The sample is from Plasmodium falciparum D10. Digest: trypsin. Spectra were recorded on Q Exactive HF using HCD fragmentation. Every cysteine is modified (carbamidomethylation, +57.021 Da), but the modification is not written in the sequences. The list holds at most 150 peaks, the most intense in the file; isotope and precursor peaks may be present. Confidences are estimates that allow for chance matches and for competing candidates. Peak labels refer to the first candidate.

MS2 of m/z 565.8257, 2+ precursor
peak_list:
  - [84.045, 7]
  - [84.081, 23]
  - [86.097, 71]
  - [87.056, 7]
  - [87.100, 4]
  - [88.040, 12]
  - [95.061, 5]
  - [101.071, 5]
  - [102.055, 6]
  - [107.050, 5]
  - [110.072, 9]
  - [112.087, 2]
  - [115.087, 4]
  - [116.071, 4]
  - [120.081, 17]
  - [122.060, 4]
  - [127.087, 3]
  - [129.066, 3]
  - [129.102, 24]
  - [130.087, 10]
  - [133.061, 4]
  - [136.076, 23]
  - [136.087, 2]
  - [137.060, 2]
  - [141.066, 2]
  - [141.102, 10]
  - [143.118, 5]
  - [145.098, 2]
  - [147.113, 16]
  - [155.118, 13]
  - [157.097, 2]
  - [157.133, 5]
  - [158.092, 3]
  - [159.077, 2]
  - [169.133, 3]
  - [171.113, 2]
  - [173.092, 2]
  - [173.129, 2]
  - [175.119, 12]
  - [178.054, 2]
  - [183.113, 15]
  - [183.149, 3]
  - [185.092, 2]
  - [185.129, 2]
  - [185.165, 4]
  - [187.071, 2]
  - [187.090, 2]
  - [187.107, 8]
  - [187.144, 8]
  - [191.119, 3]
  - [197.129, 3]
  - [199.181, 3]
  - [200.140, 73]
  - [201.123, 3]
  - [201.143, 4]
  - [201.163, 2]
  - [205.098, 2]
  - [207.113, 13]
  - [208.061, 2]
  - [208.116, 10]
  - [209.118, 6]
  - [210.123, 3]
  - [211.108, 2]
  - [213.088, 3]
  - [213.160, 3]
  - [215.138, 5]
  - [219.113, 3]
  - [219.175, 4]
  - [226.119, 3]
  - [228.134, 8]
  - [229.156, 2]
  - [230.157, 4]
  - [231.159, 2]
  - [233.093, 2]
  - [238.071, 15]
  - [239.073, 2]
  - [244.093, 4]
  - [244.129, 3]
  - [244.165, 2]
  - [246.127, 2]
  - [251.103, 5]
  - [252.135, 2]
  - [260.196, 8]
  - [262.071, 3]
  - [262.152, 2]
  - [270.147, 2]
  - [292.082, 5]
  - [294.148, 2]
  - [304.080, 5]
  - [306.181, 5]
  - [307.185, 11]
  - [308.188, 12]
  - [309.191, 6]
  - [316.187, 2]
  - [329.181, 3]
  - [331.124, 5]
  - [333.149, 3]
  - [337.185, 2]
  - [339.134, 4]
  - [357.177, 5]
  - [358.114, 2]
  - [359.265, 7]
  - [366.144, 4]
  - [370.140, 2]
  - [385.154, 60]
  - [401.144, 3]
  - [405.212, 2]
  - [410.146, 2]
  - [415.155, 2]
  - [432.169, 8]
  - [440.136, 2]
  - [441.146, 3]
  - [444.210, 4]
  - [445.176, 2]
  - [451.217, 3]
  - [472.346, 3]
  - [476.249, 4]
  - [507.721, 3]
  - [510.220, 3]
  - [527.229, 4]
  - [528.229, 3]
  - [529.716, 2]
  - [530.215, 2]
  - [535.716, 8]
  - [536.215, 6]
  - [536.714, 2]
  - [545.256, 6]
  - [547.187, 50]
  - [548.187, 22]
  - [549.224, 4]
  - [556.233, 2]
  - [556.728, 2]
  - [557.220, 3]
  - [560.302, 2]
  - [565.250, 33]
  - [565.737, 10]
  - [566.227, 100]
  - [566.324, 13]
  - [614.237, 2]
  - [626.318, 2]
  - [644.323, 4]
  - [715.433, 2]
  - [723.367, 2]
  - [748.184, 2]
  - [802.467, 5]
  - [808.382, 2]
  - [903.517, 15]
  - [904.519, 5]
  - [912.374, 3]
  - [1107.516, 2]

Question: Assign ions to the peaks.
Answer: 200.140 = a_2 | 86.097 = immonium L/I | 129.102 = y_1-H2O | 84.081 = immonium K-NH3 | 147.113 = y_1 | 903.517 = y_8 | 130.087 = y_1-NH3 | 228.134 = b_2 | 260.196 = y_2 | 432.169 = int. TSNE | 84.045 = immonium E-H2O | 359.265 = y_3 | 87.056 = a_1 | 102.055 = immonium E | 904.519 = y_8 isotope | 357.177 = int. NEL | 331.124 = int. SNE | 802.467 = y_7 | 201.143 = a_2 isotope | 444.210 = int. SNEL | 87.100 = immonium L/I isotope | 472.346 = y_4 | 329.181 = b_3 | 715.433 = y_6 | 211.108 = b_2-NH3

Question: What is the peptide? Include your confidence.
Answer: NITSNELVLK, probability 0.99

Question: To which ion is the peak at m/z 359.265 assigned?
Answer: m/z: 359.265 | Ion: y_3 | Description: the last 3 residues (VLK), charge 1+

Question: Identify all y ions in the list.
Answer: y1, y2, y3, y4, y6, y7 and y8.